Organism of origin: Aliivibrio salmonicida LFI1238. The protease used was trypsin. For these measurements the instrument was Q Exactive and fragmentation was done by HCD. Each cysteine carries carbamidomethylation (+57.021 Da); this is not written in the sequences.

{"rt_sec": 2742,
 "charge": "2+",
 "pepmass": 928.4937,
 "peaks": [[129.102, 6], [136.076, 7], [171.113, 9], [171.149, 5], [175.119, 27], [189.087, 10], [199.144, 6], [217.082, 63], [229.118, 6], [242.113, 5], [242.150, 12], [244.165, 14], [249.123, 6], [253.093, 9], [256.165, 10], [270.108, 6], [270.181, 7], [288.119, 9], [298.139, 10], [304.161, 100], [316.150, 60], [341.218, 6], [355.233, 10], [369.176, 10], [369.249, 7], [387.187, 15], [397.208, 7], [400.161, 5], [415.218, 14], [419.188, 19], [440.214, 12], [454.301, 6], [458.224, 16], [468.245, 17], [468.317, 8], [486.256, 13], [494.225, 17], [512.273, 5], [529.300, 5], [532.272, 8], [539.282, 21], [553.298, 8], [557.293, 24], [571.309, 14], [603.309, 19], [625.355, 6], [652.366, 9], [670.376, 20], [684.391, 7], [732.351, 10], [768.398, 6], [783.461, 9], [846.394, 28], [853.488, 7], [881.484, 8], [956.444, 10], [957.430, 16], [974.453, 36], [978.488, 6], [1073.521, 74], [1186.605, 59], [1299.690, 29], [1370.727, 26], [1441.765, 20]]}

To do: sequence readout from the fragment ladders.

The neutral mass is 1854.973 Da for the 2+ precursor at m/z 928.4937.

The y series is read from the C-terminus and starts from water plus a proton (19.018):
y1 175.119: +156.101 = R
y2 304.161: +129.042 = E
y3 419.188: +115.027 = D
y4 532.272: +113.084 = L/I
y5 603.309: +71.037 = A
y6 732.351: +129.042 = E
y7 846.394: +114.043 = N
y8 974.453: +128.059 = Q
y9 1073.521: +99.068 = V
y10 1186.605: +113.084 = L/I
y11 1299.690: +113.085 = L/I
y12 1370.727: +71.037 = A
y13 1441.765: +71.038 = A
End of the y ladder to MH+: 414.22 = an unassigned stretch

b ladder from the N-terminus, baseline proton = 1.007:
b2 217.082: +216.075 = a gap that could be D + T, or E + S
b3 316.150: +99.068 = V
b4 415.218: +99.068 = V
b5 486.256: +71.038 = A
b6 557.293: +71.037 = A
b7 670.376: +113.083 = L/I
b8 783.461: +113.085 = L/I

Together the steps give {216.075}VVAALLVQNEALDER, with each open stretch written as its mass. L stands for leucine or isoleucine, which have the same mass.

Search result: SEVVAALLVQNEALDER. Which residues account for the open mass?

216.075: SE, 216.075 by calculation
Peptide mass: 1854.969 Da (calculated).

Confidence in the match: 0.99
Annotation: 171.113 internal VA; 171.149 internal VV-CO; 175.119 y1; 189.087 a2; 199.144 internal VV; 217.082 b2; 229.118 internal EV; 242.150 internal VAA; 256.165 internal AAL; 270.181 internal VVA; 298.139 b3-H2O; 304.161 y2; 316.150 b3; 341.218 internal LVQ; 355.233 internal VAAL; 369.249 internal AALL; 397.208 b4-H2O; 415.218 b4; 419.188 y3; 454.301 internal LLVQ; 468.245 b5-H2O; 486.256 b5; 529.300 a6; 532.272 y4; 539.282 b6-H2O; 557.293 b6; 603.309 y5; 652.366 b7-H2O; 670.376 b7; 732.351 y6; 783.461 b8; 846.394 y7; 956.444 y8-H2O; 957.430 y8-NH3; 974.453 y8; 1073.521 y9; 1186.605 y10; 1299.690 y11; 1370.727 y12; 1441.765 y13